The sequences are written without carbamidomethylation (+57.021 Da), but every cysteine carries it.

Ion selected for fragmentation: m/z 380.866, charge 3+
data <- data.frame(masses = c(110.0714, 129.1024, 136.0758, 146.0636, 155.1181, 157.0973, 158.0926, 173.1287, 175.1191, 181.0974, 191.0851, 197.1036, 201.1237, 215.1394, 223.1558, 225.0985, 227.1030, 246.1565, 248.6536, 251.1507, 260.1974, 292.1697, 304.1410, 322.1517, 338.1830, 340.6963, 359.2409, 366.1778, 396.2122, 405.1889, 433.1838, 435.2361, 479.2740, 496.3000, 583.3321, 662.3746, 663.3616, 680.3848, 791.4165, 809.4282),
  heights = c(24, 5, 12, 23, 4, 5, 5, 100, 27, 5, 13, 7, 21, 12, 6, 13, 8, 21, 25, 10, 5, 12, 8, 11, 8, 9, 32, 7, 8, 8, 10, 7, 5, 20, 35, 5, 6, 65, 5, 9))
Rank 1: MSLEPSHLAR
Certainty: almost certain, 99%
Modified residues: none | Chemical formula: C48H81N15O15S | Intensity explained: 85% | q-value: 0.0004 | Source protein: L-lysine 2,3-aminomutase (kamA, Q8RHX4) | Organism: Fusobacterium nucleatum | Stretches of unproven order: M1-L3
Labelled peaks:
imm(H)	110.07
y1-NH3	158.09
int. SL-CO	173.13
y1	175.12
a2	191.09
int. SH-CO	197.10
int. SL	201.12
int. HL-CO	223.16
int. SH	225.10
int. EP	227.10
y2	246.16
y4(2+)	248.65
int. HL	251.15
y5(2+)	292.17
int. PSH-H2O	304.14
int. PSH	322.15
int. SHL	338.18
y6(2+)	340.70
y3	359.24
y7-H2O(2+)	396.21
int. PSHL	435.24
y4-NH3	479.27
y4	496.30
y5	583.33
y6-H2O	662.37
y6-NH3	663.36
y6	680.38
y7-H2O	791.42
y7	809.43

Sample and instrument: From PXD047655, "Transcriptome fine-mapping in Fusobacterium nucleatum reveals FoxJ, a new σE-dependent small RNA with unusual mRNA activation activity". Taxon: Fusobacterium nucleatum subsp. nucleatum ATCC 23726. The sample: strain: ATCC 23726; material: cells; genome: NZ_CP028109.1. Enzyme used for proteolysis: trypsin. Instrument: Orbitrap Fusion (fragmentation by HCD).